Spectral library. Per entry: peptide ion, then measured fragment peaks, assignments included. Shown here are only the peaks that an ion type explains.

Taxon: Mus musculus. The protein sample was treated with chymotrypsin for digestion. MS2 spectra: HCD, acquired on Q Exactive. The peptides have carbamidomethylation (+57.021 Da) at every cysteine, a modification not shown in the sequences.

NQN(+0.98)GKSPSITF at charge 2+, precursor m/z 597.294
(166.086 599) y1; (215.114 44) a2; (215.138 69) IT internal; (226.082 380) b2-17
(243.108 375) b2; (249.123 140) y2-18; (267.134 999) y2; (280.166 44) PSI-18 internal
(298.176 48) PSI internal; (301.149 38) N(+0.98)GK internal; (385.208 41) SPSI internal; (388.183 78) N(+0.98)GKS internal
(399.225 58) PSIT internal; (526.223 39) b5-17; (531.267 60) y10-18^2+; (543.252 47) b5
(564.302 238) y5; (630.285 84) b6; (651.335 77) y6; (796.365 128) b8-18
(814.368 126) b8; (836.451 109) y8; (899.458 47) a9; (909.443 89) b9-18
(910.429 110) b9-17; (927.452 236) b9; (933.469 73) y9-18; (951.478 534) y9
(1010.491 41) b10-18; (1028.507 49) b10
Match probability: 99%

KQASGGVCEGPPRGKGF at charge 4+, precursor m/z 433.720
(133.043 284) immonium C(cam); (166.086 85) y1; (186.123 36) GK internal; (223.107 93) y2
(240.133 45) b2-17; (257.160 41) b2; (262.085 309) CE-28 internal; (272.069 48) CE-18 internal
(290.080 245) CE internal; (331.192 51) y6^2+; (347.102 157) CEG internal; (368.845 153) y10^3+
(379.718 253) y7^2+; (390.212 49) y4-18; (439.278 41) PRGK internal; (454.241 40) b5-18
(463.745 331) y9-18^2+; (472.250 80) b5; (472.751 214) y9^2+; (511.262 124) b6-18
(512.247 112) b6-17; (529.272 999) b6; (536.331 48) PPRGK internal; (543.762 93) y10-18^2+
(544.253 181) y10-17^2+; (552.766 806) y10^2+; (564.322 56) y5; (593.355 143) PPRGKG internal
(600.343 62) a7; (610.331 42) b7-18; (628.340 292) b7; (644.356 43) y6-17
(661.377 267) y6; (758.430 282) y7; (798.429 48) y8-17; (815.452 744) y8
(944.491 109) y9
Match probability: 99%